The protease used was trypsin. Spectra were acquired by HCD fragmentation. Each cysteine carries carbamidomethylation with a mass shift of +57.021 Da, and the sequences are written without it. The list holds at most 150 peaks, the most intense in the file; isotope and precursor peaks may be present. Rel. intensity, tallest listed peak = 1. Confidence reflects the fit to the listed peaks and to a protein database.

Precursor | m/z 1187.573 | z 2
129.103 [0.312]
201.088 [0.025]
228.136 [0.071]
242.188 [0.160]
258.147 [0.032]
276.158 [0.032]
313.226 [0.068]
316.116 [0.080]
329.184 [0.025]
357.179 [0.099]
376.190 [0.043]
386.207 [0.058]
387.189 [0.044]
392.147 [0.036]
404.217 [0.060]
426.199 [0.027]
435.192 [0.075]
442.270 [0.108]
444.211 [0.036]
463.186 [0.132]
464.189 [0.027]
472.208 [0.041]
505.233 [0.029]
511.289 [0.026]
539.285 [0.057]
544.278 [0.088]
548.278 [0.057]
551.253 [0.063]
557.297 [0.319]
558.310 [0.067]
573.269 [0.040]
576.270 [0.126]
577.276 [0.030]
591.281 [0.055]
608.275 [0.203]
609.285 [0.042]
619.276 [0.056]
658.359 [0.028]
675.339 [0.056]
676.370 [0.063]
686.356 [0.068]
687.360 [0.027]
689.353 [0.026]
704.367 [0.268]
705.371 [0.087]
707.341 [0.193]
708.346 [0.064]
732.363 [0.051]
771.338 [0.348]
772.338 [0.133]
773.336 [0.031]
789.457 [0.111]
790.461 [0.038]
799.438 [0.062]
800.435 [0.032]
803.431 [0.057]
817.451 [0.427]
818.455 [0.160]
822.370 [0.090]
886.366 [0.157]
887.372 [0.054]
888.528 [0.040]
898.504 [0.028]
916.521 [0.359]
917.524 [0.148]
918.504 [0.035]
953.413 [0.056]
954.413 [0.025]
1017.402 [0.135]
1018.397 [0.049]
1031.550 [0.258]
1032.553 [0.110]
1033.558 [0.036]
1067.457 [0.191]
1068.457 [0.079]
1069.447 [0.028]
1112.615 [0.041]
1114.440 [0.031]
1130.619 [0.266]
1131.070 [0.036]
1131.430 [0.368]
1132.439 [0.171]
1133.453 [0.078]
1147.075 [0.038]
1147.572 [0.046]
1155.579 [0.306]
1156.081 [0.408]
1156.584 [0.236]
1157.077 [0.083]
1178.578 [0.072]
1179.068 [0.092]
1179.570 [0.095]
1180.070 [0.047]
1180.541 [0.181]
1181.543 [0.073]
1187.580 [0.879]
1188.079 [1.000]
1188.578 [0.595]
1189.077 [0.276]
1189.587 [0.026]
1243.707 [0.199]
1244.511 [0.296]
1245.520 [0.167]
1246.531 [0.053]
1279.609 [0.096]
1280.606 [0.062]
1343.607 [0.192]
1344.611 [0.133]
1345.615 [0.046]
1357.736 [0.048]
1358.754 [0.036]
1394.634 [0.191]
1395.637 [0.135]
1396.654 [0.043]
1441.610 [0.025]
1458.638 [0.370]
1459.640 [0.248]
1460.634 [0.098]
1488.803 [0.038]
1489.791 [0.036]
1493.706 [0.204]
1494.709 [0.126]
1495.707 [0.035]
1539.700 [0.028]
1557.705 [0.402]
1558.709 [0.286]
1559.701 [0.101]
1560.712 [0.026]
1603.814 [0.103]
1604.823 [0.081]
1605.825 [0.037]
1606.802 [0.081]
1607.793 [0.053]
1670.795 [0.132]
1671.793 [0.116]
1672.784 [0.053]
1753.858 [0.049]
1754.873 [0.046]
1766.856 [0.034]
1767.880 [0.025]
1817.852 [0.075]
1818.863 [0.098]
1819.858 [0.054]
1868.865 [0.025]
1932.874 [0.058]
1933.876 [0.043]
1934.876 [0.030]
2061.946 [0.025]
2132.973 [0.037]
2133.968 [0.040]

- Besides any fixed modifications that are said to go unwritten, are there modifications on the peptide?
  Yes, this peptide carries oxidation on M17.

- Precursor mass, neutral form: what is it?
  It is 2373.131 Da, since (m/z − 1.00728) × 2 gives that value.

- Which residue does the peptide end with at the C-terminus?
  Lysine (K).

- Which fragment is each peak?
  129.103 y1-H2O
201.088 int(AE)
228.136 int(IN)
242.188 b2
258.147 y2-H2O
276.158 y2
313.226 b3
316.116 int(AED)
329.184 int(KAE)
376.190 int(DFI)
386.207 y3-H2O
387.189 y3-NH3
392.147 int(EDF)
404.217 y3
442.270 b4
444.211 int(KAED)
463.186 int(AEDF)
464.189 int(AEDF) M+1
505.233 int(EDFI)
539.285 b5-H2O
544.278 y5-CH4SO
551.253 y4
557.297 b5
608.275 y5
676.370 a6
686.356 b6-H2O
687.360 b6-H2O M+1
704.367 b6
705.371 b6 M+1
707.341 y6-CH4SO
708.346 y6-CH4SO M+1
771.338 y6
772.338 y6 M+1
773.336 y6 M+2
789.457 a7
790.461 a7 M+1
799.438 b7-H2O
800.435 b7-H2O M+1
817.451 b7
818.455 b7 M+1
822.370 y7-CH4SO
886.366 y7
887.372 y7 M+1
888.528 a8
898.504 b8-H2O
916.521 b8
917.524 b8 M+1
953.413 y8-CH4SO
954.413 y8-CH4SO M+1
1017.402 y8
1018.397 y8 M+1
1031.550 b9
1032.553 b9 M+1
1033.558 b9 M+2
1067.457 y9-CH4SO
1068.457 y9-CH4SO M+1
1112.615 b10-H2O
1130.619 b10
1155.579 parent-CH4SO 2+
1156.081 parent-CH4SO 2+ M+1
1156.584 parent-CH4SO 2+ M+2
1157.077 parent-CH4SO 2+ M+3
1178.578 parent-H2O 2+
1180.541 y10-CH4SO
1181.543 y10-CH4SO M+1
1187.580 parent 2+
1188.079 parent 2+ M+1
1188.578 parent 2+ M+2
1189.077 parent 2+ M+3
1243.707 b11
1279.609 y11-CH4SO
1280.606 y11-CH4SO M+1
1343.607 y11
1344.611 y11 M+1
1345.615 y11 M+2
1357.736 b12
1394.634 y12-CH4SO
1395.637 y12-CH4SO M+1
1441.610 y12-NH3
1458.638 y12
1459.640 y12 M+1
1460.634 y12 M+2
1488.803 b13
1493.706 y13-CH4SO
1494.709 y13-CH4SO M+1
1495.707 y13-CH4SO M+2
1539.700 y13-H2O
1557.705 y13
1558.709 y13 M+1
1559.701 y13 M+2
1560.712 y13 M+3
1603.814 b14
1604.823 b14 M+1
1605.825 b14 M+2
1670.795 y14
1671.793 y14 M+1
1672.784 y14 M+2
1753.858 y15-CH4SO
1754.873 y15-CH4SO M+1
1817.852 y15
1818.863 y15 M+1
1819.858 y15 M+2
1932.874 y16
1933.876 y16 M+1
1934.876 y16 M+2
2061.946 y17
2132.973 y18
2133.968 y18 M+1

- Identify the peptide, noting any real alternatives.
  LKAEDFIVDVINMDYGM[Oxidation]QEK
P(correct): 0.99
Alternative assignments: nothing close

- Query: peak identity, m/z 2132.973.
  The peak at m/z 2132.973 is assigned to y18, which represents the last 18 residues (AEDFIVDVINMDYGMQEK), charge 1+.